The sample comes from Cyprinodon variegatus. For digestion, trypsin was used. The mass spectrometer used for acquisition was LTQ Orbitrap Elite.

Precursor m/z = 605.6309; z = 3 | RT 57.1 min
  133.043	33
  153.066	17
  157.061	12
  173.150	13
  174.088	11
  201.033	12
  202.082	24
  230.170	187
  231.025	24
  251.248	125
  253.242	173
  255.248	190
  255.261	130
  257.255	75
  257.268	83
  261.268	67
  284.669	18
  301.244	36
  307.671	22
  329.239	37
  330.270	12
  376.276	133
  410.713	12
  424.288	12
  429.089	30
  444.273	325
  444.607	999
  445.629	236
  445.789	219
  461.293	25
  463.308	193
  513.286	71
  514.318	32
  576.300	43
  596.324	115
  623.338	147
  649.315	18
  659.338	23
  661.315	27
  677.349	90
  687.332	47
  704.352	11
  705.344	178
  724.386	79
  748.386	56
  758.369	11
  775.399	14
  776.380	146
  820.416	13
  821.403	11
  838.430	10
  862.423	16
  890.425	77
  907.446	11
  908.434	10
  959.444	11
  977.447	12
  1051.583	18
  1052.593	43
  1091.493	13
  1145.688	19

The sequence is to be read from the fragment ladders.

The neutral mass is 1813.871 Da for the 3+ precursor at m/z 605.6309.

y ladder from the C-terminus, baseline water + proton = 19.018:
y1 376.276: +357.258 = K(+229.16)
y2 463.308: +87.032 = S
y3 623.338: +160.030 = C(+57.02)
y4 724.386: +101.048 = T
y5 838.430: +114.044 = N
What remains between the final y ion and the whole peptide (MH+)? 976.45 = a gap, not read here

b-ion ladder, read starting at the N-terminus, from a single proton (1.007):
b1 329.239: +328.232 = V with the terminal +229.16
b? 705.344: +376.105 = a gap, not read here
b? 776.380: +71.036 = A
b? 890.425: +114.045 = N
b? 977.447: +87.022 = S
b? 1091.493: +114.046 = N

Reading, N- to C-terminus: [+229.1629]-V<gap 376.105>ANSNTC[+57.0215]SK[+229.1629] (unresolved stretches are given as masses).

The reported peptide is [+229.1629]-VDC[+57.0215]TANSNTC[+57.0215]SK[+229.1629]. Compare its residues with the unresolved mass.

DC[+57.0215]T weighs 376.105, for the gap of 376.105.
Peptide mass: 1813.870 Da (calculated).

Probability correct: 99%
Ion assignments:
463.308  y2
230.170  tag ion
705.344  b4
623.338  y3
776.380  b5
376.276  y1
677.349  a4
724.386  y4
890.425  b6
748.386  a5
687.332  b4-H2O
576.300  a3
329.239  b1
301.244  a1
133.043  immonium C(cam)
862.423  a6
1091.493  b8
820.416  y5-H2O
977.447  b7
410.713  y5-H2O^2
959.444  b7-H2O
758.369  b5-H2O
907.446  y6-H2O
821.403  y5-NH3
838.430  y5
908.434  y6-NH3